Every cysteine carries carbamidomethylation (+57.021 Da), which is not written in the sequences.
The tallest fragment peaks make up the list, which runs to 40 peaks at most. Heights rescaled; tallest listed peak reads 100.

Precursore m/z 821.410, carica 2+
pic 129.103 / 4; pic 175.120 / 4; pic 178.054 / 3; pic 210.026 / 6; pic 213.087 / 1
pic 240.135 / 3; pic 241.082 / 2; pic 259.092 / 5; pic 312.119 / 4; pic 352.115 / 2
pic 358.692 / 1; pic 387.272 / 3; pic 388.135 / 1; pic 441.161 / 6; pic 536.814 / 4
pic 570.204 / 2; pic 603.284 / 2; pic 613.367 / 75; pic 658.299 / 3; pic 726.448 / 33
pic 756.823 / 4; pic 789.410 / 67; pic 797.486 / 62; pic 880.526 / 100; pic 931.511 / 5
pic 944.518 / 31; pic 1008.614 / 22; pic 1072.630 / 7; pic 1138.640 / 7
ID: [Gln->pyro-Glu]-QAEEEKM[Oxidation]ALPELVR
Assignment confidence: confident
Other possibilities: none found
Modifications: cyclisation to pyroglutamate on the N-terminus and oxidation on M7
Chemical formula: C70H116N18O25S
Explained intensity: 91%
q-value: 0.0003
Observed mass: 1640.805 Da
Annotation: y1 (175.120), EE-H2O internal (241.082), EE internal (259.092), b3 (312.119), y3 (387.272), EEE internal (388.135), b4 (441.161), y9++ (536.814), b5 (570.204), y5 (613.367), y6 (726.448), prec-CH4SO++ (789.410), y7 (797.486), y8-CH4SO (880.526), y8 (944.518), y9-CH4SO (1008.614), y9 (1072.630)

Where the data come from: The protein sample was treated with trypsin for digestion.